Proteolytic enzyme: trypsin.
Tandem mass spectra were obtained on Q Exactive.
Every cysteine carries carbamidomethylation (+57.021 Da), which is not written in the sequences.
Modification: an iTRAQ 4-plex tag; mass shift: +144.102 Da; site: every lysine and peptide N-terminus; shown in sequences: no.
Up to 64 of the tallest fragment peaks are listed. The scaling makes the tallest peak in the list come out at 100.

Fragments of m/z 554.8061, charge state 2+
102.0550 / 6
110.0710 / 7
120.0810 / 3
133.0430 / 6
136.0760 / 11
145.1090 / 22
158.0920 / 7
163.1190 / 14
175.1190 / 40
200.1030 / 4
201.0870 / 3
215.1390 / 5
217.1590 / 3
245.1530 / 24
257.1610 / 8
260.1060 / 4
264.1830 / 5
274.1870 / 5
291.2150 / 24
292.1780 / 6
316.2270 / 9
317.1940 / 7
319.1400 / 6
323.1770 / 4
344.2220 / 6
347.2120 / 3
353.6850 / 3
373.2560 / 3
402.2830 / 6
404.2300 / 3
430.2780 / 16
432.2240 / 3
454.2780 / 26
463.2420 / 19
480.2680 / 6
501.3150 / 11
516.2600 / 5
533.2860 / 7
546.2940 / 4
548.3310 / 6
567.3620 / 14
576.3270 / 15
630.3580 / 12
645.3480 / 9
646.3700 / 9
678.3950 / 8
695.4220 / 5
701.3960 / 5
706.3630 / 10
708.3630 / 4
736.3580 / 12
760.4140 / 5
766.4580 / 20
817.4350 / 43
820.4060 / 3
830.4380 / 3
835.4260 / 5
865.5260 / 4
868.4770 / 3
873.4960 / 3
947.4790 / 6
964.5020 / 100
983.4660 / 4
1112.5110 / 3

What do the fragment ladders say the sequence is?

Precursor m/z = 554.8061, charge = 2+, neutral mass = 1107.598 Da.

Here is the y series, read from the C-terminus and starting from water plus a proton (19.018):
y1 175.1190: +156.1012 = R
y2 274.1870: +99.0680 = V
y3 373.2560: +99.0690 = V
y4 533.2860: +160.0300 = C(+57.02)
y5 646.3700: +113.0840 = L/I
y6 760.4140: +114.0440 = N
y7 817.4350: +57.0210 = G
Taking the last y ion from MH+ leaves 291.17 = F with the terminal +144.10

b series read N-terminus first; origin at a proton (1.007):
b1 292.1780: +291.1707 = F with the terminal +144.10
b3 463.2420: +171.0640 = a gap that may be G + N (this step gives no order)
b4 576.3270: +113.0850 = L/I
b5 736.3580: +160.0310 = C(+57.02)
b6 835.4260: +99.0680 = V
Whole peptide (MH+, less water) minus the last b ion: 255.17 = a gap that may be R + V (this step gives no order)

Calculated mass 1107.598 Da; matched peptide FGNICVVR. The mass differences alone cannot distinguish L from I.

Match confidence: 0.99
Ions assigned: Imm-F at 120.0810 | Imm-C(cam) at 133.0430 | intact tag at 145.1090 | y1-17 at 158.0920 | y1 at 175.1190 | y2-17 at 257.1610 | a1 at 264.1830 | y2 at 274.1870 | b1 at 292.1780 | y3 at 373.2560 | b3 at 463.2420 | y4-17 at 516.2600 | y4 at 533.2860 | p-17^2+ at 546.2940 | a4 at 548.3310 | b4 at 576.3270 | y5 at 646.3700 | a5 at 708.3630 | b5 at 736.3580 | y6 at 760.4140 | y7 at 817.4350 | b6 at 835.4260